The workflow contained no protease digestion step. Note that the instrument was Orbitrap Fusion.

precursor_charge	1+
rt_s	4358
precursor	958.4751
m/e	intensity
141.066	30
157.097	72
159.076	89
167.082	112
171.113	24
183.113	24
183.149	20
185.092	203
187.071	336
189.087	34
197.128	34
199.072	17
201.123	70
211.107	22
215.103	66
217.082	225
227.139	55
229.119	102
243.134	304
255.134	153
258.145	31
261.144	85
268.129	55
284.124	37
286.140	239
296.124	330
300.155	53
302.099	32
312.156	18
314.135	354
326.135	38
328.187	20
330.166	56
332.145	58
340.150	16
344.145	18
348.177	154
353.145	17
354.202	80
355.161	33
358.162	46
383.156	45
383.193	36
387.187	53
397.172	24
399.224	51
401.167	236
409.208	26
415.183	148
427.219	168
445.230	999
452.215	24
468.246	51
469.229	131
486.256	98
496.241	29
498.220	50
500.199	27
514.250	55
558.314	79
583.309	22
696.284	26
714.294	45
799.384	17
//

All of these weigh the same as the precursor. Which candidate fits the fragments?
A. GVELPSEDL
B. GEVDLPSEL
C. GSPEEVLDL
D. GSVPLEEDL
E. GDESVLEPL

Option B. Totals of matched b and y ions: 4 for A, 8 for B, 1 for C, 1 for D and 1 for E.

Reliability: almost certain, 99%
Labelled peaks:
ion	m/z
int PS-CO	157.097
a2	159.076
int PS-H2O	167.082
int PS	185.092
b2	187.071
int SE-CO	189.087
int SE-H2O	199.072
int EV-CO	201.123
int EV-H2O	211.107
int VD	215.103
int SE	217.082
int EV	229.119
y2-H2O	243.134
a3	258.145
y2	261.144
b3	286.140
int PSE-H2O	296.124
int PSE	314.135
int EVD-H2O	326.135
int VDL	328.187
y3-H2O	330.166
int EVD	344.145
y3	348.177
b4-H2O	383.156
b4	401.167
y4-H2O	427.219
y4	445.230
a5	486.256
b5-H2O	496.241
b5	514.250
y5	558.314